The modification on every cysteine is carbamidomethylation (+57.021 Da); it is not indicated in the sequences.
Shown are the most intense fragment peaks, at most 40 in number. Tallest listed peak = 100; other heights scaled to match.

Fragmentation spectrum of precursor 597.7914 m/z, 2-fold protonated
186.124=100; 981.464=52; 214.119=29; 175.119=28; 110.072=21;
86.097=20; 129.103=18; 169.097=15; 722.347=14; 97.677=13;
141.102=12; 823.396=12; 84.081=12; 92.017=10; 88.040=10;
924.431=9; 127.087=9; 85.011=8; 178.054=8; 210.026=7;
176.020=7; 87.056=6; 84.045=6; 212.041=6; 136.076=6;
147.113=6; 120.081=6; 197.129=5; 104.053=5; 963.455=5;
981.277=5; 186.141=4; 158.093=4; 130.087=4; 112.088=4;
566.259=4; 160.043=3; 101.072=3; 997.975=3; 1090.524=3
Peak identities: y1 at 175.119; y4 at 566.259; y6 at 722.347; y7 at 823.396; y9 at 981.464; b2 at 214.119; y1-NH3 at 158.093; y9-H2O at 963.455; a1 at 87.056; a2 at 186.124; immonium E-H2O at 84.045; immonium D at 88.040; immonium R-NH3 at 112.088; immonium F at 120.081
Proposed sequence: NVGTTGVEFDR - 99%
Mods: none | Formula: C50H79N15O19 | Calculated mass: 1193.5677 Da | Intensity explained: 56% | Bonds covered: 5 of 10 | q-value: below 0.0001 | Precursor neutral mass: 1193.568 Da

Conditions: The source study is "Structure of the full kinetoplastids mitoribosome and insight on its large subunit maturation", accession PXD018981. The study covers Leishmania tarentolae and Trypanosoma cruzi cruzi. Cryo-EM study of mitoribosomes purified from the kinetoplastid parasites Leishmania tarentolae and Trypanosoma cruzi. Proteomics of the purified mitoribosome samples identifies their protein composition. The two species are analysed separately, without a treatment comparison. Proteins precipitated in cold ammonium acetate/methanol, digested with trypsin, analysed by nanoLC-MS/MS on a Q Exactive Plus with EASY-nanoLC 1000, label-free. Enzymatic digestion was performed using trypsin. Ion dissociation was performed by HCD.